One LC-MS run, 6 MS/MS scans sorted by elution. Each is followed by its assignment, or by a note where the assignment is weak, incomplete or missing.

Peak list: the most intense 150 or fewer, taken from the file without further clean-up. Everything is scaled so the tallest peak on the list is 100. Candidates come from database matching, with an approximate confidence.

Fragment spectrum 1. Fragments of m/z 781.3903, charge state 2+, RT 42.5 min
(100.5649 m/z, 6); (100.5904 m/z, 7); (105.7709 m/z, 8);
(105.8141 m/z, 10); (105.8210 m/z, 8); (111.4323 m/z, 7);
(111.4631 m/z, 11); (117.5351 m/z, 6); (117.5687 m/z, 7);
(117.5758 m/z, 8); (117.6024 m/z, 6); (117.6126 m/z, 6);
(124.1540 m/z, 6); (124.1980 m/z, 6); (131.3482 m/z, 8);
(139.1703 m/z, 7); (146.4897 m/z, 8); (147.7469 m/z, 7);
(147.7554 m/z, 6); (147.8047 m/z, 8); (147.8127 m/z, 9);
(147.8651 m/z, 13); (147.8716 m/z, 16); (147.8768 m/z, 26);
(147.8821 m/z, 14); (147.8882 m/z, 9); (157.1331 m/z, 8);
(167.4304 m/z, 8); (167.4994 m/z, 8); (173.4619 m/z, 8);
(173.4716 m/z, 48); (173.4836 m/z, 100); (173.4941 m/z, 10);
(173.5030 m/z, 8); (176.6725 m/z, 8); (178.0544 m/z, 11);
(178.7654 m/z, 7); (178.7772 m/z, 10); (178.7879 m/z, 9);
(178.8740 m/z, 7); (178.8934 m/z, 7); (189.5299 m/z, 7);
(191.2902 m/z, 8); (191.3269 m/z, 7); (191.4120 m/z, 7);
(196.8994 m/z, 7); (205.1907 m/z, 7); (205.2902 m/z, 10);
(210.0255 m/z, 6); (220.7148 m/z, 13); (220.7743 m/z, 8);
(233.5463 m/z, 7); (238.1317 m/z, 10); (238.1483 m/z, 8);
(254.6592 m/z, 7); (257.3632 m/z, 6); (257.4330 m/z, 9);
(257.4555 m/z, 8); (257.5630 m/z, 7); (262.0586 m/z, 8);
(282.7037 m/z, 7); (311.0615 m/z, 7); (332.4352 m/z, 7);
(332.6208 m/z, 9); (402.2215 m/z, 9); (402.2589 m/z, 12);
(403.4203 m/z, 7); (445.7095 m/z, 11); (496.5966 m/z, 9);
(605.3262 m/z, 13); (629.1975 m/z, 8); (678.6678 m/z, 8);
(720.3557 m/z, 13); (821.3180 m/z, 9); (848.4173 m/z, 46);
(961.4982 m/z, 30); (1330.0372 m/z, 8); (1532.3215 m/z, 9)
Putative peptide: IGSDVEIGAN[Deamidated]TTIDR [leaning, 75%] or something unlisted [doubtful, 25%]
Identified fragments: 605.3262 y5 | 720.3557 y6 | 848.4173 y8 | 961.4982 y9

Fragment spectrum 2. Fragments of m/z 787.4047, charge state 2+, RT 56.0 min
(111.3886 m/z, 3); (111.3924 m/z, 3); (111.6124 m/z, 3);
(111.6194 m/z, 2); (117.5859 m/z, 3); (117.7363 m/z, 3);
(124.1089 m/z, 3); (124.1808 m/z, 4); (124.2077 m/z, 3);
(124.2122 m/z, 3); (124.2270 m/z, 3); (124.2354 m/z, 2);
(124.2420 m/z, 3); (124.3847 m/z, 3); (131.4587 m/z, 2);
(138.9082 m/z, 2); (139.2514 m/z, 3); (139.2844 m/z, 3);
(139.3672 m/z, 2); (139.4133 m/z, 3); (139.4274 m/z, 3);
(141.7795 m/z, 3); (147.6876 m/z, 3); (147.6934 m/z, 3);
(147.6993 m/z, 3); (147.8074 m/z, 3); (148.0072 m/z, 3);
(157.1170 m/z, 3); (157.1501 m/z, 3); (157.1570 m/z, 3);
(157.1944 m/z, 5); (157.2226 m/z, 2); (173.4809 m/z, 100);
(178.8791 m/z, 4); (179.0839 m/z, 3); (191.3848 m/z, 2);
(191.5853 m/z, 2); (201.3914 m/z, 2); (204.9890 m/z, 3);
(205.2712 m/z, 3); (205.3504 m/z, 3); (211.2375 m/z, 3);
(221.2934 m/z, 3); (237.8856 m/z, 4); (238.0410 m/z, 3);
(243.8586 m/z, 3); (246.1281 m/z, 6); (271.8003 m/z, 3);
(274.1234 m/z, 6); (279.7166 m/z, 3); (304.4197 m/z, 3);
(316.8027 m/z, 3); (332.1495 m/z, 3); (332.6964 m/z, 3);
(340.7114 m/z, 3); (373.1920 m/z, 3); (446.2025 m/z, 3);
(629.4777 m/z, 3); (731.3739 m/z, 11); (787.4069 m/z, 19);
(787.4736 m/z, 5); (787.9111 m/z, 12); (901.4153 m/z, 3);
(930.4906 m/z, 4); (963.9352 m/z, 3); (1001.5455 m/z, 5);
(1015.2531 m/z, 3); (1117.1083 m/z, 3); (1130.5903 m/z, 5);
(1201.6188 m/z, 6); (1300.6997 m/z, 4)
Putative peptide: C[Carbamidomethyl]IVAEAAKN[Deamidated]ALGEAR [leaning, 70%] or something unlisted [doubtful, 30%]
Identified fragments: 246.1281 a2 | 274.1234 b2 | 373.1920 b3 | 731.3739 y7 | 787.4069 p^2 | 787.9111 p^2 isotope | 1001.5455 y10 | 1130.5903 y11 | 1201.6188 y12 | 1300.6997 y13

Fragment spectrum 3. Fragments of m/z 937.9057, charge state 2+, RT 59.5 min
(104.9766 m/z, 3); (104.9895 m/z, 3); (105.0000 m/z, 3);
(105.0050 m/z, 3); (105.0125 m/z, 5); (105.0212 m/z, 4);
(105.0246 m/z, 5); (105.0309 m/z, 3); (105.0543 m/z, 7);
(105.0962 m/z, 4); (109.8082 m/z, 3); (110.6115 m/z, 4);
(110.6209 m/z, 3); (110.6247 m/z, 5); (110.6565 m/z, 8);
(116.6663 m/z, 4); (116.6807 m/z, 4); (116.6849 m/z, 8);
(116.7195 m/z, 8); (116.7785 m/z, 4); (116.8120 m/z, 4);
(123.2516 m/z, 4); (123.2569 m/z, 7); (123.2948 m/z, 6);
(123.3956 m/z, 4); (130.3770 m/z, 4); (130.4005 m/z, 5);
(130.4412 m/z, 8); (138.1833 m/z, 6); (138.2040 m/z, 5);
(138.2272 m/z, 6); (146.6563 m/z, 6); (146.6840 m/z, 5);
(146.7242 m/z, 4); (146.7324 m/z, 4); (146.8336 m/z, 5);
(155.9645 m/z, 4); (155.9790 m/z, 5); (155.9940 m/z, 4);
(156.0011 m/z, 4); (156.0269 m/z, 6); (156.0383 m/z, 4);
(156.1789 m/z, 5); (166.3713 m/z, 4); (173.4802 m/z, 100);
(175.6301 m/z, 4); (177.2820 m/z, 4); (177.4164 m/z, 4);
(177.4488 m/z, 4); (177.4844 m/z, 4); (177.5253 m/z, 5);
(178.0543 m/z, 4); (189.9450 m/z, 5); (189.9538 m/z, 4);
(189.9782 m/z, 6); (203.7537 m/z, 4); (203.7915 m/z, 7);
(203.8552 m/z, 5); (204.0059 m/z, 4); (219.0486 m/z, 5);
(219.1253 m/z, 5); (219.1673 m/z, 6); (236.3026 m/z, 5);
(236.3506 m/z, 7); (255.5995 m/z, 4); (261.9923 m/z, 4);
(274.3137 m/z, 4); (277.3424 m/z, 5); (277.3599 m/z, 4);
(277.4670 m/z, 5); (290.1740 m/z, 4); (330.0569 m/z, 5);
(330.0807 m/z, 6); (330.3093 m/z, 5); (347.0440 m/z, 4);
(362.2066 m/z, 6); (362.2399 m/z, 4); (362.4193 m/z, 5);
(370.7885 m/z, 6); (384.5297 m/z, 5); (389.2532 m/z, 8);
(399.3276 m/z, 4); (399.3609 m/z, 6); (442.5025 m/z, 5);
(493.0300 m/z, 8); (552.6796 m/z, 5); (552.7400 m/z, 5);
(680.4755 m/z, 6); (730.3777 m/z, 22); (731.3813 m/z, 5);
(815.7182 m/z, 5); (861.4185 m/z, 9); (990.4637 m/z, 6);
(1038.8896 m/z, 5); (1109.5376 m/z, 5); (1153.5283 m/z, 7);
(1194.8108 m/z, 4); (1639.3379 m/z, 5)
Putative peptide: SVC[Carbamidomethyl]NNFYEMPEN[Deamidated]TIR [leaning, 65%] or something unlisted [doubtful, 35%]
Identified fragments: 389.2532 y3 | 730.3777 y6 | 731.3813 y6 isotope | 861.4185 y7 | 990.4637 y8 | 1153.5283 y9

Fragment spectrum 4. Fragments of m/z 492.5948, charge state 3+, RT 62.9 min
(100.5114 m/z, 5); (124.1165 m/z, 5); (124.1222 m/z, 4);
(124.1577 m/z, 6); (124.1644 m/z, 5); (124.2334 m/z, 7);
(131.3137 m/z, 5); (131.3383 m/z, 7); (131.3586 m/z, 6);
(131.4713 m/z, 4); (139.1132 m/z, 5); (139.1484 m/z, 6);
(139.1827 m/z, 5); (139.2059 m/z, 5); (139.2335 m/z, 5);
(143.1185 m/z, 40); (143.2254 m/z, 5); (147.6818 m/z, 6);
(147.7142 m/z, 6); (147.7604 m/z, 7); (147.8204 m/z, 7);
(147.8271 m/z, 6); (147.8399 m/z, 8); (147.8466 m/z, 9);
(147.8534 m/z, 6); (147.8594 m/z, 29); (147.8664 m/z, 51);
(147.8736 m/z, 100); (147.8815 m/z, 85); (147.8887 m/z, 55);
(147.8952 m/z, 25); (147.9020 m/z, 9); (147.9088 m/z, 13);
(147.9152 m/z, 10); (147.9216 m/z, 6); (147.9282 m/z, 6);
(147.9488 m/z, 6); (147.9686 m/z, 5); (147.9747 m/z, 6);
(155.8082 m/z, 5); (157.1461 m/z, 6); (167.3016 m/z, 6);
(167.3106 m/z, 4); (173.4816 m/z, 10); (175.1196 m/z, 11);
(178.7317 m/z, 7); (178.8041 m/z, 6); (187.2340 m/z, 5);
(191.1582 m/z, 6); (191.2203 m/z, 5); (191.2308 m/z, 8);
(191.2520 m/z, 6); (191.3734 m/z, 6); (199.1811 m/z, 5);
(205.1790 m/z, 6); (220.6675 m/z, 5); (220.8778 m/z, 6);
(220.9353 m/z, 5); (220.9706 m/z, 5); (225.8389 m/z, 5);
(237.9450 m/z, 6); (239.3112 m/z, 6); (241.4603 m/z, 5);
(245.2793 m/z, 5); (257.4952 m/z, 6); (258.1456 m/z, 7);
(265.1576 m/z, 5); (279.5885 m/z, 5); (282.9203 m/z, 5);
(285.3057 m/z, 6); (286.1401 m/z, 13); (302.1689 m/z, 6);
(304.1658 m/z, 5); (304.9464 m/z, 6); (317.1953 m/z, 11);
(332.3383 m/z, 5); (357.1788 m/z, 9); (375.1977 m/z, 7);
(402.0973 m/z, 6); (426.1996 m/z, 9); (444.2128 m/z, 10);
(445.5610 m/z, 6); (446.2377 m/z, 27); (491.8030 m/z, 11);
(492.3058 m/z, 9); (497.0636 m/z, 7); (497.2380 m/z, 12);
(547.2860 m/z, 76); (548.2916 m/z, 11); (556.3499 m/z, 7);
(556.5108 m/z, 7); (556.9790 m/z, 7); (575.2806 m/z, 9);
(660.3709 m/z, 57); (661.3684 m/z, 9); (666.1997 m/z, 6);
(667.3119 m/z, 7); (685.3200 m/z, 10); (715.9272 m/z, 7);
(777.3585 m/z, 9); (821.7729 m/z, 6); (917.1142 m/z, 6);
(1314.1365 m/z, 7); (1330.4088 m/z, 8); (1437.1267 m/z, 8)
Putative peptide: [Carbamidomethyl]-LDASATSILTEAAR [leaning, 65%] or LD[Carbamidomethyl]ASATSILTEAAR [doubtful, 5%] or something unlisted [doubtful, 30%]
These differ only in where the modification sits.
Identified fragments for the first candidate: 143.1185 a1 | 175.1196 y1 | 258.1456 a2 | 286.1401 b2 | 317.1953 y3 | 357.1788 b3 | 426.1996 b4-H2O | 444.2128 b4 | 446.2377 y4 | 497.2380 b5-H2O | 547.2860 y5 | 548.2916 y5 isotope | 660.3709 y6 | 661.3684 y6 isotope | 685.3200 b7-H2O

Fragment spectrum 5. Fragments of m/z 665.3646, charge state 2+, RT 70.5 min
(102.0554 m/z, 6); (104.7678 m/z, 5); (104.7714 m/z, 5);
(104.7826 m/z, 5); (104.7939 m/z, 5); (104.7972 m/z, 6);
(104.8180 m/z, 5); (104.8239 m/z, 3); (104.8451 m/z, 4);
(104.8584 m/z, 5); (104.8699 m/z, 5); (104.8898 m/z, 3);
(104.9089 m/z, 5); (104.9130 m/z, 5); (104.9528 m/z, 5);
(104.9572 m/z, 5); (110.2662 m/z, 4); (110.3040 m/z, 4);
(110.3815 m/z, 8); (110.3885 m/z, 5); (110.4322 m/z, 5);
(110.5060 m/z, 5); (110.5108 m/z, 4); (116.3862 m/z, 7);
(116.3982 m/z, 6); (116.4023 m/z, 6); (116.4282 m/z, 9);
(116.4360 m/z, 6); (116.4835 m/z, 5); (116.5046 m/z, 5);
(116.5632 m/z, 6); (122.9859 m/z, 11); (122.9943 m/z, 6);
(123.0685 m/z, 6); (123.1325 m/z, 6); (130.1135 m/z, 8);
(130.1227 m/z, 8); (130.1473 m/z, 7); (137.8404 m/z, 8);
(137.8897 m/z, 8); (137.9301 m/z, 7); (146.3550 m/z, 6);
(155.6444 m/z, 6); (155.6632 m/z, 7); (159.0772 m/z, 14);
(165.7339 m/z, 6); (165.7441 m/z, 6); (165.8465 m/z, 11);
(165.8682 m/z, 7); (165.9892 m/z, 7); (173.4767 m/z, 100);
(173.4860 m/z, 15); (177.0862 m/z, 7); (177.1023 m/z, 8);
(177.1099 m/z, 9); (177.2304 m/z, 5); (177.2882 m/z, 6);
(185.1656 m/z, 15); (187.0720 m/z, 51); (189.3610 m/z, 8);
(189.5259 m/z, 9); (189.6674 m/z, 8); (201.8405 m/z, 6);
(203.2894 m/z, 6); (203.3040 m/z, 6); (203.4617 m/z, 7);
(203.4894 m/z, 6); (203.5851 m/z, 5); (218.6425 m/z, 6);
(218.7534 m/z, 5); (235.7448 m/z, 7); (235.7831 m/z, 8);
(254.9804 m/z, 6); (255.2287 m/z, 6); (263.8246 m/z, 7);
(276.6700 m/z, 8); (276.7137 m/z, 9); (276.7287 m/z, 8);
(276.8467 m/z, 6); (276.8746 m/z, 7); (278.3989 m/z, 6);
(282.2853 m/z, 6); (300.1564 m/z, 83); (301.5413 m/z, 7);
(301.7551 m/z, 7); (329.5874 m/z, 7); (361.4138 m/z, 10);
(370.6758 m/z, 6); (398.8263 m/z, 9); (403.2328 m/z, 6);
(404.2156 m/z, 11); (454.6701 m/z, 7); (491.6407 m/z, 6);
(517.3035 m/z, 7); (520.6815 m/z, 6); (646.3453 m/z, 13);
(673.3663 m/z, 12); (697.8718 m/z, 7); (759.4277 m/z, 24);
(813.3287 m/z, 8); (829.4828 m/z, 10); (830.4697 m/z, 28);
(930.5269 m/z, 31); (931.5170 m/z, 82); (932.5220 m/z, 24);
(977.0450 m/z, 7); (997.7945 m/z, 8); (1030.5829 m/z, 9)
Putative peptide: GELVTAIELAN[Deamidated]AK [fairly confident, 85%] or something unlisted [doubtful, 15%]
Identified fragments: 102.0554 immonium E | 159.0772 a2 | 187.0720 b2 | 300.1564 b3 | 404.2156 y4 | 517.3035 y5 | 646.3453 y6 | 759.4277 y7 | 830.4697 y8 | 931.5170 y9 | 932.5220 y9 isotope | 1030.5829 y10

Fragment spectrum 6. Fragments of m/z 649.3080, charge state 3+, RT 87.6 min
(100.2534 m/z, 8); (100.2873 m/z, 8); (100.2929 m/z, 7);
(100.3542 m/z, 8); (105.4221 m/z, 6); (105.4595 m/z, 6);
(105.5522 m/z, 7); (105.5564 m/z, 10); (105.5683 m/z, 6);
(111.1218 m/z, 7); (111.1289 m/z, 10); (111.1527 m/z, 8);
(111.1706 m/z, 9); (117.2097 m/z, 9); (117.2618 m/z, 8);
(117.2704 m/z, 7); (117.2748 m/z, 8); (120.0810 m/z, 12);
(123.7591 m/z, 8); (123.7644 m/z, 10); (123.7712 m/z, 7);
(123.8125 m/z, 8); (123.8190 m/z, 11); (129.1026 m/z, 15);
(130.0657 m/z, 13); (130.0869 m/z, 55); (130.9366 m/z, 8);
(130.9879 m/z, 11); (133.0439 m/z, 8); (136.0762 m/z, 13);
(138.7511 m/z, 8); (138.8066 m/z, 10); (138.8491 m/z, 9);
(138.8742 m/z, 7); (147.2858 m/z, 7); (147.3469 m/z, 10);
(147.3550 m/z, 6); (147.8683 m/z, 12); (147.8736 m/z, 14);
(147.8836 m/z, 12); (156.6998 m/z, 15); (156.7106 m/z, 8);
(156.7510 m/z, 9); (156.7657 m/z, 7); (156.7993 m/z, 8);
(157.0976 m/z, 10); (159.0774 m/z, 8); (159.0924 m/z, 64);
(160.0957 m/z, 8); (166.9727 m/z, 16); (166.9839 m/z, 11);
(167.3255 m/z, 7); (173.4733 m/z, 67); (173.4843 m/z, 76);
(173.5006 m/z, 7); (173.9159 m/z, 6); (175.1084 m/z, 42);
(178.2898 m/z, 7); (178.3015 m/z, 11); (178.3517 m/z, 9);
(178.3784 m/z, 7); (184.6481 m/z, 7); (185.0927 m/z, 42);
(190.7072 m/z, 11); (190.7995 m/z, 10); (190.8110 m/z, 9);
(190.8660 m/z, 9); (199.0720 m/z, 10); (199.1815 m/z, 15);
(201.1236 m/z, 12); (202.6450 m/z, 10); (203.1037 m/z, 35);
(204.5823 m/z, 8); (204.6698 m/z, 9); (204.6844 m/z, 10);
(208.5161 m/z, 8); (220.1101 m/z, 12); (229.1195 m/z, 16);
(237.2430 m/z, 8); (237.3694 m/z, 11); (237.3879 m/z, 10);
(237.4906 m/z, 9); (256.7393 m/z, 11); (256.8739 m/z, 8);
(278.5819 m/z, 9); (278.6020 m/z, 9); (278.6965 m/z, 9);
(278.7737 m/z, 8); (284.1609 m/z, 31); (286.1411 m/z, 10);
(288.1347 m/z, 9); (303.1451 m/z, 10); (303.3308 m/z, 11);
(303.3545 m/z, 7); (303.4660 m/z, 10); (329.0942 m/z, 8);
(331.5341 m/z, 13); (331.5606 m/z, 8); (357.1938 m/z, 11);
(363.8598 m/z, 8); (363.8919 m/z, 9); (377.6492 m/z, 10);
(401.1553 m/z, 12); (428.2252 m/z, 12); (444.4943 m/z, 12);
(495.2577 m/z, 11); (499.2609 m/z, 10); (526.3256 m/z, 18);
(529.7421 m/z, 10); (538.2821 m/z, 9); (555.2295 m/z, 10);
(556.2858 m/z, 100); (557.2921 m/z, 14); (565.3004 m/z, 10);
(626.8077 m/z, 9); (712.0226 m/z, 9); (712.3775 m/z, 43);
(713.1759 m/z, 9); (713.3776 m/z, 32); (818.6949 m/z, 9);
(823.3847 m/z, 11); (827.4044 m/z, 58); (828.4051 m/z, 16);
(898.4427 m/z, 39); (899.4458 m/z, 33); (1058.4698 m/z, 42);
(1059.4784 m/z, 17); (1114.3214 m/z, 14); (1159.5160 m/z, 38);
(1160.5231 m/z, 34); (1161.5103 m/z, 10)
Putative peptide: TTVEGLWTC[Carbamidomethyl]ADGVGASGHK [confident, 99%]
Identified fragments: 129.1026 y1-H2O | 130.0869 y1-NH3 | 133.0439 immonium C(cam) | 159.0924 immonium W | 160.0957 immonium W isotope | 175.1084 a2 | 185.0927 b2-H2O | 203.1037 b2 | 284.1609 b3-H2O | 286.1411 internal VEG | 357.1938 internal GLW | 428.2252 y4 | 499.2609 y5 | 529.7421 y11^2 | 538.2821 y6-H2O | 556.2858 y6 | 557.2921 y6 isotope | 712.3775 y8 | 713.3776 y8 isotope | 827.4044 y9 | 828.4051 y9 isotope | 898.4427 y10 | 899.4458 y10 isotope | 1058.4698 y11 | 1059.4784 y11 isotope | 1159.5160 y12 | 1160.5231 y12 isotope

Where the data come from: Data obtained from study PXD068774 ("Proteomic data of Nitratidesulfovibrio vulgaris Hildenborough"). Organism of origin: Nitratidesulfovibrio vulgaris str. Hildenborough. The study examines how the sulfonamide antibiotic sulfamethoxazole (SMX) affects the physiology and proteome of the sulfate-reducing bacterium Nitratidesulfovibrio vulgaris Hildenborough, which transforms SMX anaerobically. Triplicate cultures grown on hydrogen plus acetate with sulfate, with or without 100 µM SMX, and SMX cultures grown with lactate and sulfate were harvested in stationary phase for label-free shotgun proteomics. Recorded for this sample: strain: Hildenborough DSM 644; material: whole cell pellet; treatment: no sulfamethoxazole; dose: 0 µM; medium: hydrogen, acetate, sulfate; time: day 31, late stationary phase; extract: tryptic digest of crude extract. Protease used: trypsin. Mass spectrometer: Orbitrap Fusion. Fragmentation method: HCD.